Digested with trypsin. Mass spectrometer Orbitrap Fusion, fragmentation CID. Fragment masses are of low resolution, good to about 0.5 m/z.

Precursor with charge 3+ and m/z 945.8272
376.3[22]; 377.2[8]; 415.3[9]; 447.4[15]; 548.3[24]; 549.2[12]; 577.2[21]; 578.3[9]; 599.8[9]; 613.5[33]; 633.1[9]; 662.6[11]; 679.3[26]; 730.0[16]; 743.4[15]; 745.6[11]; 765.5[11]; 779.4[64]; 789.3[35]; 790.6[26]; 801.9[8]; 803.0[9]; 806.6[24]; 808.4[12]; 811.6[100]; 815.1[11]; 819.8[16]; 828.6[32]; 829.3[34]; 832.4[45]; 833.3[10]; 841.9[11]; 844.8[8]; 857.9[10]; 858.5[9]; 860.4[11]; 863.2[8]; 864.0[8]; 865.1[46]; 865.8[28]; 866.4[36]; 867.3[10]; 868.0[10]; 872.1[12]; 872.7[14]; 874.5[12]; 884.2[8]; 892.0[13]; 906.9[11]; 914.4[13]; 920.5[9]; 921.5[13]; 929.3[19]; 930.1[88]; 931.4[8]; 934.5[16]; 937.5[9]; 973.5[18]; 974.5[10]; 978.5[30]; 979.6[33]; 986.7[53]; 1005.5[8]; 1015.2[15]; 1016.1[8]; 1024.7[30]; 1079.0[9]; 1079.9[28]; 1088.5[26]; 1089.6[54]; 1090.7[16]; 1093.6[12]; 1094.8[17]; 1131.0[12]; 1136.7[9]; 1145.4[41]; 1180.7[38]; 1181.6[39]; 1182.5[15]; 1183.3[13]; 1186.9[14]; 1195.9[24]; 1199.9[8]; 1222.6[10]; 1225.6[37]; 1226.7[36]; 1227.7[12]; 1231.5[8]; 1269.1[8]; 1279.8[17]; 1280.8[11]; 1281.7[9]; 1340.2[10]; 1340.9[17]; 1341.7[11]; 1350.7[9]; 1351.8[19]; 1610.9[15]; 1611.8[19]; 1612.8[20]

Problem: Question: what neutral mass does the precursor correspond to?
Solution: Subtract 1.00728 from the m/z and multiply the result by 3: 2834.460 Da.

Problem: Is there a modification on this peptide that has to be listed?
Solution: Yes, report a TMT 6/10/11-plex tag on the N-terminus and a TMT 6/10/11-plex tag on K22.

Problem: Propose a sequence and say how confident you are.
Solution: {"[+229.1629]-ALYPDAIDHPYAVSDLGEMTAK[+229.1629]": "confident"}

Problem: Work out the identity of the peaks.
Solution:
- 376.3: y1+
- 377.2: y1+ M+1
- 447.4: y2+
- 548.3: y3+
- 613.5: b9++
- 679.3: y4+
- 743.4: b11++
- 789.3: b5+
- 808.4: y5+
- 828.6: b13++
- 832.4: a6+
- 860.4: b6+
- 863.2: b14-H2O++
- 872.1: b14++
- 874.5: y14++
- 920.5: b15-H2O++
- 973.5: b7+
- 974.5: b7+ M+1
- 978.5: y7+
- 979.6: y16-H2O++
- 1005.5: b17-H2O++
- 1079.0: b18++
- 1088.5: b8+
- 1093.6: y8+
- 1180.7: y9+
- 1225.6: b9+
- 1350.7: y11+
- 1610.9: y13+